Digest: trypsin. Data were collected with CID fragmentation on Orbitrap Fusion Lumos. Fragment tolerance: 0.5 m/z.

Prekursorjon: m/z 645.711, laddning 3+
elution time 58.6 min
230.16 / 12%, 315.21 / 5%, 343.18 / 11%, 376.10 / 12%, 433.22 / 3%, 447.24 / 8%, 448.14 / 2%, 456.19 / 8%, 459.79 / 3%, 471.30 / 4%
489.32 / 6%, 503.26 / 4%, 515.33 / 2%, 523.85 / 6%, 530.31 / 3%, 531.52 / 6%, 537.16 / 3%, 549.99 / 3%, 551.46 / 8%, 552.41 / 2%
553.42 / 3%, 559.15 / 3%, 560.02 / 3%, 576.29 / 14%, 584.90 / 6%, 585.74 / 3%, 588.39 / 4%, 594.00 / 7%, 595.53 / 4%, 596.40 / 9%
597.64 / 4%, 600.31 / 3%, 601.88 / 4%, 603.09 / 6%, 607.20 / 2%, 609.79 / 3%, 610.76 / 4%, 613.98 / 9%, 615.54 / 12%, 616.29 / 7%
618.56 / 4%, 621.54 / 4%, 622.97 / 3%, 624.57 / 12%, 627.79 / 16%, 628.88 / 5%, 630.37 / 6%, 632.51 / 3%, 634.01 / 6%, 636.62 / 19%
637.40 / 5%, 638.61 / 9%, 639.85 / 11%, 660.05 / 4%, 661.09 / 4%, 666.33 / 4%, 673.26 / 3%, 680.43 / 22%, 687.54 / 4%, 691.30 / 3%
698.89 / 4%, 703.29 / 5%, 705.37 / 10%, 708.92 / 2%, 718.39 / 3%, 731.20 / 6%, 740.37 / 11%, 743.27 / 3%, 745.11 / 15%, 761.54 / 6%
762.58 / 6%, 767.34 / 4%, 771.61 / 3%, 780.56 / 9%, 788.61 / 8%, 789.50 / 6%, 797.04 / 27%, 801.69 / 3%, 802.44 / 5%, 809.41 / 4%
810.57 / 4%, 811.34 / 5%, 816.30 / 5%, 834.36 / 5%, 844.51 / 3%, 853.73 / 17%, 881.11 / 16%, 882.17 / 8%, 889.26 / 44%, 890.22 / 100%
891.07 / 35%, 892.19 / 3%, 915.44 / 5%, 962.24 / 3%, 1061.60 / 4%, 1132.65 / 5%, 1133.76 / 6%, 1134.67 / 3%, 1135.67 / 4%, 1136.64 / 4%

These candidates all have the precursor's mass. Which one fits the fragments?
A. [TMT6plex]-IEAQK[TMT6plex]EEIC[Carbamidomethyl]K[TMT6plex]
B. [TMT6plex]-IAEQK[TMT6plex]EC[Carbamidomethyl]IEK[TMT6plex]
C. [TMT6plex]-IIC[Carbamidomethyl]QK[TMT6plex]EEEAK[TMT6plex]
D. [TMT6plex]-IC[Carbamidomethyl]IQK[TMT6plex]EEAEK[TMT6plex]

Choice C, [TMT6plex]-IIC[Carbamidomethyl]QK[TMT6plex]EEEAK[TMT6plex]. b and y ions matched: 6 for A, 8 for B, 17 for C and 14 for D.

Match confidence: 0.99
Peak assignments:
ion	m/z
a1	315.21
b1	343.18
y1	376.10
y2	447.24
y2 13C	448.14
b2	456.19
y3	576.29
y6++	596.40
b3	616.29
precursor-H2O+++	639.85
b7++	680.43
y4	705.37
y8++	740.37
b8++	745.11
b9++	780.56
y9++	797.04
y5	834.36